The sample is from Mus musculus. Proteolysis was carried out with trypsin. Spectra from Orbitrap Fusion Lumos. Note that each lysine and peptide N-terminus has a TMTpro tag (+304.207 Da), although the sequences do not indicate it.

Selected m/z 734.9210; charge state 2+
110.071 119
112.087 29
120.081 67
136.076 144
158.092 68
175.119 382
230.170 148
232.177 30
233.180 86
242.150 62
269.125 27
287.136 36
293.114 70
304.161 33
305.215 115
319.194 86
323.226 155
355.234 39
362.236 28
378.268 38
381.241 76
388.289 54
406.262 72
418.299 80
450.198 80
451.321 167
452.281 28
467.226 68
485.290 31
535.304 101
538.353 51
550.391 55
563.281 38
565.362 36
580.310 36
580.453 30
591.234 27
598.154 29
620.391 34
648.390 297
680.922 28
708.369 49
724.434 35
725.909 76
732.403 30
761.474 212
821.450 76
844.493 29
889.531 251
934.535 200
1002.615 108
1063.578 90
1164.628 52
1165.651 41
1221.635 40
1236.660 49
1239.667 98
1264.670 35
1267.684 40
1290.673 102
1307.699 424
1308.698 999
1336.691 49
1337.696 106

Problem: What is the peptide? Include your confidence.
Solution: TELLQLYER
How sure: 99%

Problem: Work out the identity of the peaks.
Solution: 112.087 immonium R-NH3, 136.076 immonium Y, 158.092 y1-NH3, 175.119 y1, 287.136 y2-NH3, 304.161 y2, 305.215 tag ion, 355.234 internal LLQ, 378.268 a1, 406.262 b1, 450.198 y3-NH3, 467.226 y3, 535.304 b2, 563.281 y4-NH3, 580.310 y4, 620.391 a3, 648.390 b3, 708.369 y5, 725.909 precursor-H2O^2, 761.474 b4, 821.450 y6, 889.531 b5, 934.535 y7, 1002.615 b6, 1063.578 y8